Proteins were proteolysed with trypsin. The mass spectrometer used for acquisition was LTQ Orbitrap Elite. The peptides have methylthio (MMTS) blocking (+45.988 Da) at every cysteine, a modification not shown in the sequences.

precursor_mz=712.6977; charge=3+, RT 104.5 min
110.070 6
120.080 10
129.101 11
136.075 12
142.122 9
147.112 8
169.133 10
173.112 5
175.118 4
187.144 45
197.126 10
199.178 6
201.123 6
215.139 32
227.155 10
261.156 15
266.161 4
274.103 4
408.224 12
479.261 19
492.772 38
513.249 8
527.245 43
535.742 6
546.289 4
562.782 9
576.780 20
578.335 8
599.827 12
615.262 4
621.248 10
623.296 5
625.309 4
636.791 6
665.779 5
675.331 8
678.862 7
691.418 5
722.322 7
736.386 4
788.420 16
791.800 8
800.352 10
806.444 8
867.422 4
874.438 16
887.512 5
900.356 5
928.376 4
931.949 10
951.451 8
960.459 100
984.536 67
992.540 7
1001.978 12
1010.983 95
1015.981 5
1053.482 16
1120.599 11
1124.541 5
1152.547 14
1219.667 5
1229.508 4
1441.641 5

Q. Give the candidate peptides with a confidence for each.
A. HKPEMPFGQ[Deamidated]VPVLEVDGQK (0.95)

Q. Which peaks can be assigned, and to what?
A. 147.112 is y1 | 546.289 is y5 | 675.331 is y6 | 788.420 is y7 | 984.536 is y9 | 492.772 is y9++ | 266.161 is b2 | 623.296 is b5 | 867.422 is b7 | 1053.482 is b9 | 527.245 is b9++ | 1152.547 is b10 | 576.780 is b10++ | 625.309 is b11++ | 129.101 is y1-H2O | 110.070 is imm H | 120.080 is imm F

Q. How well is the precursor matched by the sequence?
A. That is an error of -0.4 ppm, since the calculated m/z is 712.6980.